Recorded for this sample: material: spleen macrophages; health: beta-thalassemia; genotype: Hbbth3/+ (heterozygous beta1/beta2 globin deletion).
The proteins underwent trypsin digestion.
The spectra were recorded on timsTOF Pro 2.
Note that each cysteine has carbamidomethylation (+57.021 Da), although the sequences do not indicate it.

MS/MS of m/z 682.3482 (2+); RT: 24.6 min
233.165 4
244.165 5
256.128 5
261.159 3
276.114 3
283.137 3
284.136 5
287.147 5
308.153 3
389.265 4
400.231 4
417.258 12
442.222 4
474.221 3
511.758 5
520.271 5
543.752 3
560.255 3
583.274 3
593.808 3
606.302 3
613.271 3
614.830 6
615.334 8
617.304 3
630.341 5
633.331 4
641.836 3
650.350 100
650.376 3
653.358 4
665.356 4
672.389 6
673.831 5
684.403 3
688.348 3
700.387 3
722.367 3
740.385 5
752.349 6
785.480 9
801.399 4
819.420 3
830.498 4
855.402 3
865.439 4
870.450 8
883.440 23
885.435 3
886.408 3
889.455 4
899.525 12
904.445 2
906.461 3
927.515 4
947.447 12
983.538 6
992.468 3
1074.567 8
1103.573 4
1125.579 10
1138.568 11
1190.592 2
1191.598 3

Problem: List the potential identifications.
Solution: LFRPWLNM[+15.9949]DR
Certainty: 99%

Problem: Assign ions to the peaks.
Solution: y_7++ = 474.221 | b_2 = 261.159 | b_3 = 417.258 | b_5 = 700.387 | b_7 = 927.515 | y_7-CH4SO = 883.440 | y_7-CH4SO++ = 442.222 | y_8-NH3++ = 543.752 | b_3-NH3 = 400.231 | b_9-CH4SO = 1125.579 | a_2 = 233.165 | a_3 = 389.265 | a_7 = 899.525 | p-CH4SO++ = 650.350 | p-NH3++ = 673.831
Probably co-isolated: APNVLASEPEIPK, 2+, precursor 682.87. Ions: y_2 = 244.165 | b_3 = 283.137 | b_7 = 653.358 | y_8 = 870.450 | y_9 = 983.538